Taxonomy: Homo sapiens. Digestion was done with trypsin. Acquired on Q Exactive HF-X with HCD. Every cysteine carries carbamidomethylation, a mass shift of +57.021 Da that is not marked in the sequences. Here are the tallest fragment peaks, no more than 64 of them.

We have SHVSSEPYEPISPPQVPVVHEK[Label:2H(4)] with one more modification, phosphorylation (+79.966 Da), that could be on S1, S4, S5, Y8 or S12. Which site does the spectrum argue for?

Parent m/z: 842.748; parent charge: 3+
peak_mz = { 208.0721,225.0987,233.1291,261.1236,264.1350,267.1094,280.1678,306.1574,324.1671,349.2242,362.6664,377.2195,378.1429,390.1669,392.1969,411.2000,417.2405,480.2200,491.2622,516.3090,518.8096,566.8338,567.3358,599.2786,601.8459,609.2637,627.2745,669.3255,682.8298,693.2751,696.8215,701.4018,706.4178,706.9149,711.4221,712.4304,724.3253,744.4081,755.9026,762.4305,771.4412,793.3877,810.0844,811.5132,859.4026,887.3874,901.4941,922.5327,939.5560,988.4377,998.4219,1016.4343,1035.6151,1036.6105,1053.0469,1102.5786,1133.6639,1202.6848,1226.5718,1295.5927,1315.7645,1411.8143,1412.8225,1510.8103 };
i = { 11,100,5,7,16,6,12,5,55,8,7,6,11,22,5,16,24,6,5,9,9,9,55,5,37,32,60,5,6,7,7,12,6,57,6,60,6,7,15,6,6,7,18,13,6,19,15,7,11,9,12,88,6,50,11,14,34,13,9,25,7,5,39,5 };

It is on S12, making the peptide SHVSSEPYEPIS[Phospho]PPQVPVVHEK[Label:2H(4)]. A modification at S12 accounts for y13++ at 755.9026, b8 at 887.3874 and b9 at 1016.4343, whereas one at Y8 does not. Fits S12, not S5: b6 at 627.2745, b8 at 887.3874 and b9 at 1016.4343. With the modification on S12 there is a fit to b6 at 627.2745, b8 at 887.3874 and b9 at 1016.4343; with it on S4 there is not.

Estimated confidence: confident, 99%
Marked peaks: 417.24 y3, 516.31 y4, 712.43 y6, 939.56 y8, 1036.61 y9, 518.81 y9++, 1133.66 y10, 567.34 y10++, 1510.81 y13, 755.90 y13++, 225.10 b2, 324.17 b3, 411.20 b4, 627.27 b6, 724.33 b7, 362.67 b7++, 887.39 b8, 1016.43 b9, 1226.57 b11, 922.53 y8-NH3, 1202.68 y11-H3PO4, 601.85 y11-H3PO4++, 1315.76 y12-H3PO4, 1412.82 y13-H3PO4, 706.91 y13-H3PO4++, 771.44 y14-H3PO4++, 901.49 y16-H3PO4++, 1053.05 y19-H3PO4++, 1102.58 y20-H3PO4++, 306.16 b3-H2O, 480.22 b5-H2O, 609.26 b6-H2O, 998.42 b9-H2O, 1295.59 b12-H3PO4, 696.82 b13-H3PO4++, 599.28 a6, 988.44 a9, 810.08 prec-H3PO4+++, 233.13 internal PY-CO, 261.12 internal PY, 267.11 internal HE, 378.14 internal PIS[Phospho], 390.17 internal EPY